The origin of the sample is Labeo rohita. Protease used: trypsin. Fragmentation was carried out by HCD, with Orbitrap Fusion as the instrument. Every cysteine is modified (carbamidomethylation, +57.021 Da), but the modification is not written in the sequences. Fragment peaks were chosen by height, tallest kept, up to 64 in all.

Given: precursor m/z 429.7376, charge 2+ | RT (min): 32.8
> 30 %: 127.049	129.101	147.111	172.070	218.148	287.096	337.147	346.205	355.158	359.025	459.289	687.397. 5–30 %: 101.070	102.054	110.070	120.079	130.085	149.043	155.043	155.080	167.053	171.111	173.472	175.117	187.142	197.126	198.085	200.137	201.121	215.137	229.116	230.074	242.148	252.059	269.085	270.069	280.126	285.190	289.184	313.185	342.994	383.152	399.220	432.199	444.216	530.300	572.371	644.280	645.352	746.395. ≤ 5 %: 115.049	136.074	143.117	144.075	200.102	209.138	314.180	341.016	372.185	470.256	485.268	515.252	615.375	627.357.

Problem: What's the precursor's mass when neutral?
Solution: Take the m/z, subtract 1.00728, multiply what remains by 2, and you get 857.461 Da.

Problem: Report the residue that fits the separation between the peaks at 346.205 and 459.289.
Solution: The interval measures 113.084 and matches leucine or isoleucine (L/I), residue mass 113.084.

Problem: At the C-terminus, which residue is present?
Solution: It is lysine (K).

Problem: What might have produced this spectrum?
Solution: GNDIIGAAK 99%

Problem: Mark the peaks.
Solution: 129.101 y1-H2O+; 130.085 y1-NH3+; 143.117 internal IG-CO; 144.075 a2+; 147.111 y1+; 155.043 b2-NH3+; 171.111 internal IG; 172.070 b2+; 200.102 internal GAA; 200.137 y2-H2O+; 201.121 y2-NH3+; 218.148 y2+; 229.116 internal DI; 230.074 internal ND; 242.148 internal IGA; 269.085 b3-H2O+; 270.069 b3-NH3+; 287.096 b3+; 289.184 y3+; 313.185 internal IGAA; 346.205 y4+; 383.152 b4-NH3+; 399.220 internal DIIG; 459.289 y5+; 572.371 y6+; 687.397 y7+